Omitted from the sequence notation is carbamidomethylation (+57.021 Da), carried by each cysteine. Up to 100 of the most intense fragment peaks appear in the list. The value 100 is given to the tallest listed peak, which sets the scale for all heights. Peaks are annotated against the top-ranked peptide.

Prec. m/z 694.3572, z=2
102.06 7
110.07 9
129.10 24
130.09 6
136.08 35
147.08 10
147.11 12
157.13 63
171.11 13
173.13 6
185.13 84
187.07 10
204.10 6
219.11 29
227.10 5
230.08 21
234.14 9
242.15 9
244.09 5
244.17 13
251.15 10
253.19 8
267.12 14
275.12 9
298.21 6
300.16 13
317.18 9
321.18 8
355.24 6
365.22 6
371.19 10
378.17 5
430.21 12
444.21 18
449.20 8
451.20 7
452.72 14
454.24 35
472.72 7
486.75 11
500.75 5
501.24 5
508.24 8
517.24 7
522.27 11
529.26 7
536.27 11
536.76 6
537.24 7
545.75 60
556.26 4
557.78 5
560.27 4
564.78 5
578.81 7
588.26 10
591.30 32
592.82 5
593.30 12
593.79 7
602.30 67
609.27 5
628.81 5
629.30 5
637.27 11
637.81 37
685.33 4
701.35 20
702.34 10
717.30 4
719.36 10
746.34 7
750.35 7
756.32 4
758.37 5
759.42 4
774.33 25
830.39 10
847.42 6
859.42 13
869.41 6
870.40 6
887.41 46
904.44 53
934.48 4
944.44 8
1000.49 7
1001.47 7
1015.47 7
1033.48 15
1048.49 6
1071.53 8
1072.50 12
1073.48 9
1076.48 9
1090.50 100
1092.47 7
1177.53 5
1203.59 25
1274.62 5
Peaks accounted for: E immonium 102.06; H immonium 110.07; y2 147.08; a2 157.13; IG internal 171.11; b2 185.13; GE internal 187.07; y3 204.10; AIG internal 242.15; GEG internal 244.09; HL internal 251.15; HH internal 275.12; b3 298.21; IGE internal 300.16; y4 317.18; b4 355.24; AIGE internal 371.19; y9-NH3²⁺ 444.21; y9²⁺ 452.72; y5 454.24; y10-H2O²⁺ 508.24; y10²⁺ 517.24; b10²⁺ 536.27; y11-NH3²⁺ 537.24; y11²⁺ 545.75; y6 591.30; b11²⁺ 592.82; y12-H2O²⁺ 593.30; y12-NH3²⁺ 593.79; y12²⁺ 602.30; y13-H2O²⁺ 628.81; y13-NH3²⁺ 629.30; y7-NH3 702.34; y7 719.36; y8-NH3 830.39; y8 847.42; y9-NH3 887.41; y9 904.44; b9 934.48; y10-H2O 1015.47; y10 1033.48; b10 1071.53; y11-NH3 1073.48; y11 1090.50; y12 1203.59; y13 1274.62
Best hit: LAIGEGQQHHLGGA
Confidence in the match: 0.99
Formula: C59H94N20O19
Precursor error: -0.4 ppm
Matched intensity: 62%
Observed mass: 1386.700 Da
Peptide ends: one end was not made by the enzyme

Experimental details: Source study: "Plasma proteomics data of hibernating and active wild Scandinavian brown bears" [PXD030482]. The sample derives from Ursus arctos arctos. Recorded for this sample: material: blood plasma (EDTA); extract: 50K MWCO filter permeate. Peptides were generated by digestion with trypsin. Note that the data were acquired on Q Exactive HF with HCD fragmentation.